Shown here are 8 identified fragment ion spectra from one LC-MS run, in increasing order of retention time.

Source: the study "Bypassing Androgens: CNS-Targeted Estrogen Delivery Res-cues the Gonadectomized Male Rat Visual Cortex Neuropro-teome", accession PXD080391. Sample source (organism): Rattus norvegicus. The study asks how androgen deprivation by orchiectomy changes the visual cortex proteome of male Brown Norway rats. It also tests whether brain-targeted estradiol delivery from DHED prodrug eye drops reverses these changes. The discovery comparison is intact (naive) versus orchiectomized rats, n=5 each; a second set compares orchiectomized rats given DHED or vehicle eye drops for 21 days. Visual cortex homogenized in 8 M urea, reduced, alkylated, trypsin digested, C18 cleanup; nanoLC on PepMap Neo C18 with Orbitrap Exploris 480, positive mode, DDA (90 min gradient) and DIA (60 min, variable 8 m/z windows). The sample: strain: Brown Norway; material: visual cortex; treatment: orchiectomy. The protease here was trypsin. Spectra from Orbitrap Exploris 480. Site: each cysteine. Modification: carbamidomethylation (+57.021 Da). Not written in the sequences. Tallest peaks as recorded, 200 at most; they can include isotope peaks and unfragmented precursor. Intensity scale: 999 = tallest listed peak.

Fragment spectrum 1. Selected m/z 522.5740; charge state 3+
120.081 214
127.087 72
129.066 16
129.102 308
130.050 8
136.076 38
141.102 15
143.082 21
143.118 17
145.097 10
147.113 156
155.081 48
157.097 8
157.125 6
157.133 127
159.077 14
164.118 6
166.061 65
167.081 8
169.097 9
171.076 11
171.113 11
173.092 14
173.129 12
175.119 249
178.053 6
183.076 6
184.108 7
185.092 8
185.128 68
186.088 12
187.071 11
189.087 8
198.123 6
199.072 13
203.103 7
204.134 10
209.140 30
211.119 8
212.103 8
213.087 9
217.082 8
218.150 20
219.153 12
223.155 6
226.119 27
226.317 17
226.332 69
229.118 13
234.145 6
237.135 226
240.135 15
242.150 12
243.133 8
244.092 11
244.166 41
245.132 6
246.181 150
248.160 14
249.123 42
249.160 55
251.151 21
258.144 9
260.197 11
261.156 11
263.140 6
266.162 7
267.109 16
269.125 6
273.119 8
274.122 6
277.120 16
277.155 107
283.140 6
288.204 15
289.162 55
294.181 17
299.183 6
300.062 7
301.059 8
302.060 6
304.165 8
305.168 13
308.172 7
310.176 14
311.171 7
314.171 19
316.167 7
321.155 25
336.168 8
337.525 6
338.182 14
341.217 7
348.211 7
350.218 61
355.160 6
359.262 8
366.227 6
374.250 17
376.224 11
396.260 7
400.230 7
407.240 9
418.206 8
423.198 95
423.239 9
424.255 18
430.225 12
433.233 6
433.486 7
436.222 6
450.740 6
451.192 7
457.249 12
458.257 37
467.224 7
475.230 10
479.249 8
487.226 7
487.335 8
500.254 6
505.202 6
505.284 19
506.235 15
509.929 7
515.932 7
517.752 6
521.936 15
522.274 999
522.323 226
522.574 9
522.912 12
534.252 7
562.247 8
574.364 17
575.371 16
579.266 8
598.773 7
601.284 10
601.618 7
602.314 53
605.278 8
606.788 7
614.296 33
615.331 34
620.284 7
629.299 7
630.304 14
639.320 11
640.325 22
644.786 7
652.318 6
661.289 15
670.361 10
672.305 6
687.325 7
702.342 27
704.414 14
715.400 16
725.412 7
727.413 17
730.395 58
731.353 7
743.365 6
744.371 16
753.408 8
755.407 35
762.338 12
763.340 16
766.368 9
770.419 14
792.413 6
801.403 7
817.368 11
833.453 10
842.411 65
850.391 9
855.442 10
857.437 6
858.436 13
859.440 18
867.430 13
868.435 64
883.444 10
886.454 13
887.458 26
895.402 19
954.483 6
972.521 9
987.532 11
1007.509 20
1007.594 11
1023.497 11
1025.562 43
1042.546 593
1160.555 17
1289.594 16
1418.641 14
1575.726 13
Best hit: FEEHKNEKDMMK
Confidence in the match: 0.90
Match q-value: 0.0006; Protein's organism: Rattus norvegicus; Residues the ladder does not order: N6-E7, K8-D9
Peaks accounted for: 120.081: imm F, 129.102: y1-H2O+, 147.113: y1+, 249.123: a2+, 277.120: b2+, 522.574: p+++, 522.912: p+++ M+1, 579.266: b9++, 644.786: b10++, 652.318: y5+, 895.402: y7+, 1023.497: y8+, 1160.555: y9+, 1289.594: y10+, 1418.641: y11+
Probably co-isolated: AAREPNIDR (2+, m/z 521.28): 143.082: b2+, 175.119: y1+, 299.183: b3+, 639.320: b6+, 743.365: y6+, 867.430: b8+

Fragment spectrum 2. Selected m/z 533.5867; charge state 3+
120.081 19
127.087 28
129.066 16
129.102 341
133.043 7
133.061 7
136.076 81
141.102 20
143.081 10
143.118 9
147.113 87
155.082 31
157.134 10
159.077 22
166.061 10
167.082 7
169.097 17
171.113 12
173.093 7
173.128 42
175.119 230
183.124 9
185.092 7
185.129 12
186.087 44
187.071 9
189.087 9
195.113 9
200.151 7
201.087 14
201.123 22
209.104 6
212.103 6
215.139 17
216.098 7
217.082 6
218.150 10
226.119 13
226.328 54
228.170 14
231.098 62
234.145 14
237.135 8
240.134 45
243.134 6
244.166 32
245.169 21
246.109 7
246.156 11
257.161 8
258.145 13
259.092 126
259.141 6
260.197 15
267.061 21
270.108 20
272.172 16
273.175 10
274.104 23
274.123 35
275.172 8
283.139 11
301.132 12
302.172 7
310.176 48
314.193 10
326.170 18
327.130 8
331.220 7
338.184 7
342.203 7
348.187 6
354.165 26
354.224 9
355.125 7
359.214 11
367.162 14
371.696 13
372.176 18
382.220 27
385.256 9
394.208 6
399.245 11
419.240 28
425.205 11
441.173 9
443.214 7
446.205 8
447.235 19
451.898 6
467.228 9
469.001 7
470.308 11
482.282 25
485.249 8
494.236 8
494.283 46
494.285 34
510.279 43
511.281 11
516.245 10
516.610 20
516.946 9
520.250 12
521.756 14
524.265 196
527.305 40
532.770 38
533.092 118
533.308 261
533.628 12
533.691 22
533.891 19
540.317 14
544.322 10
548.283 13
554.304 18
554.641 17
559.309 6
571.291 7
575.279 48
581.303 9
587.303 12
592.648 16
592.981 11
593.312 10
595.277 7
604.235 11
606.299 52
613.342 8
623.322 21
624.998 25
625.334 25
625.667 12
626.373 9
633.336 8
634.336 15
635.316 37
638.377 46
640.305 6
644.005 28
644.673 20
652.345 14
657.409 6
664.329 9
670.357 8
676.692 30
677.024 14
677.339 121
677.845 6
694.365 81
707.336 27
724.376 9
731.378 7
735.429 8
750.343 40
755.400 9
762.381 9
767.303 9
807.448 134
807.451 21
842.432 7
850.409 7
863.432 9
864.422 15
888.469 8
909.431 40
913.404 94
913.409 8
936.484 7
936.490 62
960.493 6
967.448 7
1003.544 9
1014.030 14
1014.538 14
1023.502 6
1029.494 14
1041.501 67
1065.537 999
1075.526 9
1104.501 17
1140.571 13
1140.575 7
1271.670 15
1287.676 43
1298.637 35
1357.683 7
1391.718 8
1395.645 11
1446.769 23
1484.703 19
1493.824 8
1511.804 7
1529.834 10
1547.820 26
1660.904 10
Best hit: NADGTVKYDSTHYK
Confidence in the match: 0.90
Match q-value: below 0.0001; Protein's organism: Rattus norvegicus; Residues the ladder does not order: G4-T5
Peaks accounted for: 129.102: y1-H2O+, 136.076: imm Y, 147.113: y1+, 186.087: b2+, 310.176: y2+, 367.162: y6-NH3++, 425.205: b8++, 441.173: b5-H2O+, 447.235: y3+, 548.283: y4+, 635.316: y5+, 707.336: y12++, 750.343: y6+, 913.404: y7+, 1041.501: y8+, 1140.571: y9+, 1298.637: y11+, 1395.645: y12-H2O+, 1484.703: y13+
Probably co-isolated: EEIAEYRR (2+, m/z 533.27): 175.119: y1+, 259.092: b2+, 331.220: y2+, 372.176: b3+, 443.214: b4+, 494.283: y3+, 623.322: y4+, 694.365: y5+, 807.448: y6+, 936.490: y7+

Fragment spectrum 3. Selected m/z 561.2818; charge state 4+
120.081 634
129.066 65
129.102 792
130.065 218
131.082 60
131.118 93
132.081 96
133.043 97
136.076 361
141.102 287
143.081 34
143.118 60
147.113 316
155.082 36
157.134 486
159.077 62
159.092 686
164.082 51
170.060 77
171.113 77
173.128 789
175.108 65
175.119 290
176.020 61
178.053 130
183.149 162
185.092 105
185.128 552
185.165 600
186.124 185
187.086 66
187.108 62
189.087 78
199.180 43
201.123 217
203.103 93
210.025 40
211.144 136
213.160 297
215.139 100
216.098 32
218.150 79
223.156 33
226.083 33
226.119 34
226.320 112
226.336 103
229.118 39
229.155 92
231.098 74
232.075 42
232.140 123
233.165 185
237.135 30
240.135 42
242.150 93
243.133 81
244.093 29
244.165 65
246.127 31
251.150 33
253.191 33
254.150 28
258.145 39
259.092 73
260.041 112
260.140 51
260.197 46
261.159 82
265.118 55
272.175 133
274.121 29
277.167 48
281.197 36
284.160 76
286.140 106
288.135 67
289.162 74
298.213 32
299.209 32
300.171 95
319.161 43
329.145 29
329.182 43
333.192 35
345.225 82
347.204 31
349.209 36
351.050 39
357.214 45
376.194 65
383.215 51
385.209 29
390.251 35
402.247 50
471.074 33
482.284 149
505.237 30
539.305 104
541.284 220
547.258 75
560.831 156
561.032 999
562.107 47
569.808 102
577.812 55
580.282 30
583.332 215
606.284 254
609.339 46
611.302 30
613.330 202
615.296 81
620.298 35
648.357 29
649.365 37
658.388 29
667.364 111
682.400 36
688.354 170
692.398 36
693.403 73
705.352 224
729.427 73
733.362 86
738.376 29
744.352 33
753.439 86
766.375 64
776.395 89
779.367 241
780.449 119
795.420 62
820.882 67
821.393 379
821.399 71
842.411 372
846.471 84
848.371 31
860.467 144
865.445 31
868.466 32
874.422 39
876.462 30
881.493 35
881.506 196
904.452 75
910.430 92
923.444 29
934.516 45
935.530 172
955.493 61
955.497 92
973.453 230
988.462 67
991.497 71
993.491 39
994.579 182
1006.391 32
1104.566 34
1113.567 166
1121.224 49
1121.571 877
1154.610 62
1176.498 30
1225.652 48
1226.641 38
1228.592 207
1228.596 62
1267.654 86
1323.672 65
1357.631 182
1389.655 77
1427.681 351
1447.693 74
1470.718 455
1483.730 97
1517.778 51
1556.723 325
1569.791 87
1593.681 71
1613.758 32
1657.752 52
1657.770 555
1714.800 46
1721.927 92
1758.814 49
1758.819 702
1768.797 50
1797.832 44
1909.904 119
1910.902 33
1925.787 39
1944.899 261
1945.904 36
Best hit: IAIWTTECENRDAVTHIGR
Confidence in the match: 0.99
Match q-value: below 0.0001; Protein's organism: Rattus norvegicus; Residues the ladder does not order: I1-A2, N10-R11
Peaks accounted for: 133.043: imm C(cam), 157.134: a2+, 159.092: imm W, 175.119: y1+, 185.128: b2+, 232.140: y2+, 286.140: internal DAV, 298.213: b3+, 333.192: y6-NH3++, 345.225: y3+, 482.284: y4+, 569.808: y10++, 583.332: y5+, 682.400: y6+, 753.439: y7+, 820.882: y14-NH3++, 821.393: b14-H2O++, 868.466: y8+, 1267.654: y11+, 1357.631: b11-NH3+, 1427.681: y12+, 1556.723: y13+, 1657.770: y14+, 1758.819: y15+, 1944.899: y16+, 1945.904: y16+ M+1
Probably co-isolated: SIEEACLTLQHLNR (3+, m/z 561.95): 201.123: b2+, 289.162: y2+, 402.247: y3+, 539.305: y4+, 667.364: y5+, 780.449: y6+, 881.493: y7+, 994.579: y8+, 1154.610: y9+, 1225.652: y10+, 1483.730: y12+

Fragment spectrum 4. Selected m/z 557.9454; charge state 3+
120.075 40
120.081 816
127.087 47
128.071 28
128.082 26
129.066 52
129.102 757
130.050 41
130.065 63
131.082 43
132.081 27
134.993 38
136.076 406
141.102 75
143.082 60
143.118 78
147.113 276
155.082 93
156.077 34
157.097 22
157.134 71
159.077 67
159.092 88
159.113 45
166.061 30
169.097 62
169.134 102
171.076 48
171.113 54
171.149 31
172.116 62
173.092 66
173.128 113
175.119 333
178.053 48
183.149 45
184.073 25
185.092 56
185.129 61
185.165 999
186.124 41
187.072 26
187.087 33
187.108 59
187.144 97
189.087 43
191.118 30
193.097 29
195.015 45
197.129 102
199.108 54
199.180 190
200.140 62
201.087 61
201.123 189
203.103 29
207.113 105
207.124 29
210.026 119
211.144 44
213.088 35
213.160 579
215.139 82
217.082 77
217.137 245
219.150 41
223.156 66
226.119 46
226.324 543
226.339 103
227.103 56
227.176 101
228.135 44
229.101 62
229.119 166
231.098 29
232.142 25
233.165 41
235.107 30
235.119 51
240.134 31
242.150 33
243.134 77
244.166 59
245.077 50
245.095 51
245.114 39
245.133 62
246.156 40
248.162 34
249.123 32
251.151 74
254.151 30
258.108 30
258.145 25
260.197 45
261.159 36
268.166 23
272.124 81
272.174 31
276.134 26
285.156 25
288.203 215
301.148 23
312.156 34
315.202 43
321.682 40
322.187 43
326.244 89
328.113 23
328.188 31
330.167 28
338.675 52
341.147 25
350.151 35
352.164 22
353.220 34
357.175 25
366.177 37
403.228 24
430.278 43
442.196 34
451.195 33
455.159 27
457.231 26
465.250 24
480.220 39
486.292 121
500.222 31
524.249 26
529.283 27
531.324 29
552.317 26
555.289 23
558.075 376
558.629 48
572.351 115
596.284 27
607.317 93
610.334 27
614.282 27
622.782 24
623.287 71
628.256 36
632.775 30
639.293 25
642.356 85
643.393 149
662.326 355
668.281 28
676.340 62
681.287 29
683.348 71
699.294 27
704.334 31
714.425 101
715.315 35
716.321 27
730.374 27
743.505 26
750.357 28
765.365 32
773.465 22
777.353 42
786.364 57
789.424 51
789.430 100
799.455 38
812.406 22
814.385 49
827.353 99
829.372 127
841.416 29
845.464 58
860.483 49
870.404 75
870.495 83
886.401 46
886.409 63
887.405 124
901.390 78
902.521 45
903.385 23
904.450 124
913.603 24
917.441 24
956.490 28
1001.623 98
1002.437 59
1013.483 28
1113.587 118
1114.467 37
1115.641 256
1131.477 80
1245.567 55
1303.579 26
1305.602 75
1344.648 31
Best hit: QGPTDEAQMAAAAALAR
Confidence in the match: 0.90
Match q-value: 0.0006; Residues the ladder does not order: Q1-E6, A14-L15
Peaks accounted for: 175.119: y1+, 246.156: y2+, 366.177: b4-H2O+, 430.278: y4+, 572.351: y6+, 628.256: b6+, 643.393: y7+, 681.287: b7-H2O+, 699.294: b7+, 714.425: y8+, 827.353: b8+, 845.464: y9+, 956.490: y10-NH3+

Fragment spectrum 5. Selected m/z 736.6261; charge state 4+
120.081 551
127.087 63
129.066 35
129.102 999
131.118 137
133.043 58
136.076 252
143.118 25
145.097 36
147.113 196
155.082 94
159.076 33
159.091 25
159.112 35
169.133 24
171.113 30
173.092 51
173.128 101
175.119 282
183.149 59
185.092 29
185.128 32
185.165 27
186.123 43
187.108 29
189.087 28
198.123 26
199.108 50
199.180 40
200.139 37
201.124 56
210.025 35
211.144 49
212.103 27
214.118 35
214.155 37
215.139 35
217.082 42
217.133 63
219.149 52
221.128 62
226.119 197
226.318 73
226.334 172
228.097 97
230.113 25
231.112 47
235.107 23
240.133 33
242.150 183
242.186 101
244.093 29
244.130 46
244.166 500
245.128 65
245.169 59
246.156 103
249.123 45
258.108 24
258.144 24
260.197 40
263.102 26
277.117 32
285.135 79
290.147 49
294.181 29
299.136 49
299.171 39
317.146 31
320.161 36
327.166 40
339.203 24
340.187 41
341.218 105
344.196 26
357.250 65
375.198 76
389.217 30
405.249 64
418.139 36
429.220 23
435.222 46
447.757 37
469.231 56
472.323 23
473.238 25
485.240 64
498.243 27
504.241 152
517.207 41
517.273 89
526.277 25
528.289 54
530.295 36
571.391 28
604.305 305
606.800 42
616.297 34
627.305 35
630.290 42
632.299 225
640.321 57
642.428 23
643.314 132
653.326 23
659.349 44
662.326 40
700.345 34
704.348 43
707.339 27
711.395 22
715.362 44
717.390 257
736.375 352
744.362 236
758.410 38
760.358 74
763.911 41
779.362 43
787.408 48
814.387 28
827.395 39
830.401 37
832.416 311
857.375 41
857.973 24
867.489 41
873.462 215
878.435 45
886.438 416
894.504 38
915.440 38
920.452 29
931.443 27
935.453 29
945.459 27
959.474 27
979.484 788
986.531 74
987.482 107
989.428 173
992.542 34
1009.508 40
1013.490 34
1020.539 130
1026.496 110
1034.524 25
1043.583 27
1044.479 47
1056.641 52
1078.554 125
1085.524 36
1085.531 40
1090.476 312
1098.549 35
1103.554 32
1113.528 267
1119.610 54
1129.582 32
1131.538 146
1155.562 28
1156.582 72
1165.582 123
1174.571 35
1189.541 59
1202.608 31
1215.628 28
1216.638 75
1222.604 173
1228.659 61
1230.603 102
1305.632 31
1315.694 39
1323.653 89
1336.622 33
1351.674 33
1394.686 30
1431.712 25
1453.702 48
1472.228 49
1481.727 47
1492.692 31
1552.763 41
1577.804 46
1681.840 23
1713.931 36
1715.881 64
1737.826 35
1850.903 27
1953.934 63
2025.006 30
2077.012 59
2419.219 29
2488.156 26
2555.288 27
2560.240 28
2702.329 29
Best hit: LQFHNVKPECLDAYNKICQEVLPK
Confidence in the match: 0.99
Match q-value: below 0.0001; Protein's organism: Rattus norvegicus; Residues the ladder does not order: L1-Q2, V6-K7, P8-E9, Y14-N15, I17-C18, Q19-E20
Peaks accounted for: 120.081: imm F, 129.102: y1-H2O+, 133.043: imm C(cam), 136.076: imm Y, 147.113: y1+, 214.155: a2+, 242.150: b2+, 244.166: y2+, 245.169: y2+ M+1, 357.250: y3+, 389.217: b3+, 418.139: internal CQE, 498.243: internal FHNV, 517.207: internal CQEV, 526.277: b4+, 627.305: b10++, 640.321: b5+, 653.326: b16+++, 744.362: b18+++, 867.489: b7+, 915.440: b15++, 979.484: b16++, 986.531: y8+, 1351.674: y22++, 1481.727: b12+, 1552.763: b13+, 1577.804: y13+, 1850.903: y15+, 2077.012: y17+, 2488.156: b20+, 2555.288: y21+, 2702.329: y22+
Probably co-isolated: RGTGGVDTAATGSVFDISNLDR (3+, m/z 737.03): 175.119: y1+, 290.147: y2+, 429.220: b5+, 517.273: y4+, 528.289: b6+, 604.305: y5+, 643.314: b7+, 717.390: y6+, 832.416: y7+, 886.438: b10+, 987.482: b11+, 1078.554: y9+, 1131.538: b13+, 1165.582: y10+, 1222.604: y11+, 1230.603: b14+, 1323.653: y12+, 1394.686: y13+

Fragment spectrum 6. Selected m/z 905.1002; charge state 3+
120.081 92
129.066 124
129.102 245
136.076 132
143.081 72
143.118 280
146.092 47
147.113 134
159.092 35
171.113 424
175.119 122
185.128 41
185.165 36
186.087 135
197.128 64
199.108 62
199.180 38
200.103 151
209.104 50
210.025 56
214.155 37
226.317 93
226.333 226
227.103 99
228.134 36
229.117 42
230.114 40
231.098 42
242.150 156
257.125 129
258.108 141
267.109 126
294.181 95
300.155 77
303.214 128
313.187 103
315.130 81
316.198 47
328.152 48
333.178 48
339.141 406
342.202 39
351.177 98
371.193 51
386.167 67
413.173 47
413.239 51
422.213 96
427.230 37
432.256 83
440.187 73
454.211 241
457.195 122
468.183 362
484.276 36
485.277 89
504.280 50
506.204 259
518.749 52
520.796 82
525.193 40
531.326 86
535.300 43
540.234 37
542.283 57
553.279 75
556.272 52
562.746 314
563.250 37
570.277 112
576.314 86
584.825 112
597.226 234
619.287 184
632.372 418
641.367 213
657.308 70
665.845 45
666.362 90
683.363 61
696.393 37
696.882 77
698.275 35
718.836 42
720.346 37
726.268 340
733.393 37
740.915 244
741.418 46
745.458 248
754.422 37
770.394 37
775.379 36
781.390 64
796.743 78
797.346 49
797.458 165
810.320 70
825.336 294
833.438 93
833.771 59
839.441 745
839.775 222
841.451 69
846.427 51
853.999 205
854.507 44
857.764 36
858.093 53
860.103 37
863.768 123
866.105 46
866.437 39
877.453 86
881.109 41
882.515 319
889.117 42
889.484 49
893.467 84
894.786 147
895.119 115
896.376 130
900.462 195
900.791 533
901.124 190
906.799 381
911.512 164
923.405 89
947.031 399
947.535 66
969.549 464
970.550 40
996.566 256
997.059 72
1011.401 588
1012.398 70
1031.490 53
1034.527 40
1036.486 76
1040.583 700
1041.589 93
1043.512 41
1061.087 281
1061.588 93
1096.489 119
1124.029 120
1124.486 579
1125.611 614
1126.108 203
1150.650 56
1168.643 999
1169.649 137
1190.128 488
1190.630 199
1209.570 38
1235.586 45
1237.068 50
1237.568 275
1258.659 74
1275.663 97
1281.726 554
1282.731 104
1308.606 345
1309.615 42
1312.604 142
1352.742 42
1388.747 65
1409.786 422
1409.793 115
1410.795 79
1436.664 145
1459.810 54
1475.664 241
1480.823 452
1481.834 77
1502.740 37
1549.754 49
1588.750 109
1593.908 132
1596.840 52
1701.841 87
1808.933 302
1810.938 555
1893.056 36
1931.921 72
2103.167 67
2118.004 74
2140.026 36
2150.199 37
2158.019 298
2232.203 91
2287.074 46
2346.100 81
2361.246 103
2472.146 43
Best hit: VAAGQEPETELLYCENKDLVCFK
Confidence in the match: 0.90
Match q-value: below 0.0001; Protein's organism: Rattus norvegicus; Residues the ladder does not order: V1-A2, G4-Q5, P7-E8, T9-E10, C14-K17
Peaks accounted for: 120.081: imm F, 129.102: y1-H2O+, 136.076: imm Y, 143.118: a2+, 147.113: y1+, 171.113: b2+, 214.155: a3+, 242.150: b3+, 294.181: y2+, 427.230: b5+, 454.211: y3+, 553.279: y4+, 556.272: b6+, 666.362: y5+, 781.390: y6+, 1312.604: y10+, 1475.664: y11+, 1588.750: y12+, 1701.841: y13+, 1931.921: y15+, 2158.019: y17+, 2287.074: y18+, 2472.146: y20+

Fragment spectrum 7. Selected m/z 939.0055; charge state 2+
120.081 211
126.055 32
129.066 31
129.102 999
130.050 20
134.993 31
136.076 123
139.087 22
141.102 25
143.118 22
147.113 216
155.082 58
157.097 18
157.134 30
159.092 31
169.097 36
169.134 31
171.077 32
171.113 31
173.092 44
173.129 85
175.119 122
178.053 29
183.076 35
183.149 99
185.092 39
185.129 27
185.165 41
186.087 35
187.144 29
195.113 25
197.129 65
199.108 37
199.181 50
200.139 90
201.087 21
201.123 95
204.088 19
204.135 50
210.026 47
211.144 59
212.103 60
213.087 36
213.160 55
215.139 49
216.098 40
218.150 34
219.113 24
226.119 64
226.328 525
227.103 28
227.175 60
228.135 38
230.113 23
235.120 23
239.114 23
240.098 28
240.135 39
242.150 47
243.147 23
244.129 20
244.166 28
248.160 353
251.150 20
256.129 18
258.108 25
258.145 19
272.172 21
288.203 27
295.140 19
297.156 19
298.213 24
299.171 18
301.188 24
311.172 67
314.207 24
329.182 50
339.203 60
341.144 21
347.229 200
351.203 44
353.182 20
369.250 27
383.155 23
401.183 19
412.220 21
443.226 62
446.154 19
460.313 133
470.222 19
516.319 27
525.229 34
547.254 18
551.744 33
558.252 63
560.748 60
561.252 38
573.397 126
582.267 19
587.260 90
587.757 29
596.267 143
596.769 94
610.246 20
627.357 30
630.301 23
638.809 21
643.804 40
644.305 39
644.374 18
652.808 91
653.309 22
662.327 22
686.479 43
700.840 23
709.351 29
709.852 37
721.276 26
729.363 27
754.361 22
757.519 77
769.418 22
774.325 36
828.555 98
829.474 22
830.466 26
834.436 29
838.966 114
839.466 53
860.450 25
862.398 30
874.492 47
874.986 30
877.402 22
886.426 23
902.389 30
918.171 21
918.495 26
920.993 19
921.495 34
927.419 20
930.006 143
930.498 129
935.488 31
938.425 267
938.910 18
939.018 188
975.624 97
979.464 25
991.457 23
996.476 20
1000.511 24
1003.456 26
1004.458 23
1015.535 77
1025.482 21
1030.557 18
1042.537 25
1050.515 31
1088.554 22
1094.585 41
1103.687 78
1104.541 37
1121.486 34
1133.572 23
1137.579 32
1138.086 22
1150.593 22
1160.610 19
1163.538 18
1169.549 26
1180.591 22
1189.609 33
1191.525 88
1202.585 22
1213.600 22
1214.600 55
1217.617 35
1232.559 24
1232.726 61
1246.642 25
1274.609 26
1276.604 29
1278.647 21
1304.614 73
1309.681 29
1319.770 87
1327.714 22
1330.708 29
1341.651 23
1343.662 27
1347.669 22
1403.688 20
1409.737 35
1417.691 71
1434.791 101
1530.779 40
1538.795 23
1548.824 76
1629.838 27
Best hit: EAKNDSEQFAALLLVTK
Confidence in the match: 0.99
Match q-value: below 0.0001; Protein's organism: Rattus norvegicus; Residues the ladder does not order: none
Peaks accounted for: 120.081: imm F, 129.102: y1-H2O+, 147.113: y1+, 157.134: internal AL-CO, 173.092: a2+, 173.129: internal VT-CO, 183.076: b2-H2O+, 185.129: internal AL, 185.165: internal LV-CO, 199.181: internal LL-CO, 200.139: internal AK, 201.087: b2+, 201.123: internal VT, 213.160: internal LV, 219.113: internal FA, 227.175: internal LL, 230.113: internal EQ-CO, 240.098: internal EQ-H2O, 243.147: internal KN, 248.160: y2+, 258.108: internal EQ, 298.213: internal ALL, 301.188: a3+, 311.172: b3-H2O+, 314.207: internal LVT, 329.182: b3+, 347.229: y3+, 369.250: internal AALL, 443.226: b4+, 446.154: internal NDSE, 460.313: y4+, 525.229: b9++, 551.744: b10-H2O++, 558.252: b5+, 560.748: b10++, 561.252: b10++ M+1, 573.397: y5+, 587.260: b11-H2O++, 587.757: b11-H2O++ M+1, 596.267: b11++, 596.769: b11++ M+1, 643.804: b12-H2O++, 644.305: b12-H2O++ M+1, 652.808: b12++, 653.309: b12++ M+1, 686.479: y6+, 700.840: b13-NH3++, 709.351: b13++, 709.852: b13++ M+1, 757.519: y7+, 774.325: b7+, 828.555: y8+, 838.966: y15++, 839.466: y15++ M+1, 874.492: y16++, 874.986: y16++ M+1, 902.389: b8+, 930.006: p-H2O++, 975.624: y9+, 1103.687: y10+, 1163.538: a11+, 1191.525: b11+, 1232.726: y11+, 1304.614: b12+, 1417.691: b13+, 1434.791: y13+, 1530.779: b14+, 1548.824: y14+, 1629.838: b15+

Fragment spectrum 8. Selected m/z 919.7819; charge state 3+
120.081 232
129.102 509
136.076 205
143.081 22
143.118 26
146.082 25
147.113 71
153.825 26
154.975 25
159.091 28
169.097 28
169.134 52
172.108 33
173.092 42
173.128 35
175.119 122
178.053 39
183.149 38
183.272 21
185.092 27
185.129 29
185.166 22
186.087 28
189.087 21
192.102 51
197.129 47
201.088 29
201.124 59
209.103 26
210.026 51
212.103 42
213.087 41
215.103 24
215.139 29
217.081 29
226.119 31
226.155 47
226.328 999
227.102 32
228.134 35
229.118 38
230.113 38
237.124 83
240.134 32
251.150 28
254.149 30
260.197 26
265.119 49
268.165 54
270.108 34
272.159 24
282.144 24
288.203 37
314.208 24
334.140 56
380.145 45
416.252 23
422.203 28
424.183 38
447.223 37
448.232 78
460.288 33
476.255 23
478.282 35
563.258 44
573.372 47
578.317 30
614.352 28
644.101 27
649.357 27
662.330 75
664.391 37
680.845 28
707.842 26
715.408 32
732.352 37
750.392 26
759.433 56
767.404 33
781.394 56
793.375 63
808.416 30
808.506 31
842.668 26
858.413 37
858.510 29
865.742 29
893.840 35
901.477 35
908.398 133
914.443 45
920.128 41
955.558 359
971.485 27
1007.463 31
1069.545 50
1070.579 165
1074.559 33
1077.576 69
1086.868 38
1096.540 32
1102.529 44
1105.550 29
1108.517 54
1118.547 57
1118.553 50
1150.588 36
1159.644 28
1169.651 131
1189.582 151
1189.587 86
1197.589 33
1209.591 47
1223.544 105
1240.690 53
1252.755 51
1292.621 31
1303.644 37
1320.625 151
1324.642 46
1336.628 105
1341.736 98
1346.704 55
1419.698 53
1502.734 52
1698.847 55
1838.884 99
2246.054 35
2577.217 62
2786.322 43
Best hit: YTSLLADKVGCNVLDTVDMVDCLR
Confidence in the match: 0.99
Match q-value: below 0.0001; Protein's organism: Rattus norvegicus; Residues the ladder does not order: Y1-T2, S3-L5, D7-V13
Peaks accounted for: 136.076: imm Y, 175.119: y1+, 237.124: a2+, 265.119: b2+, 288.203: y2+, 334.140: b3-H2O+, 447.223: b4-H2O+, 448.232: y3+, 563.258: y4+, 578.317: b5+, 649.357: b6+, 662.330: y5+, 793.375: y6+, 908.398: y7+, 1007.463: y8+, 1108.517: y9+, 1223.544: y10+, 1336.628: y11+, 2577.217: y23-NH3+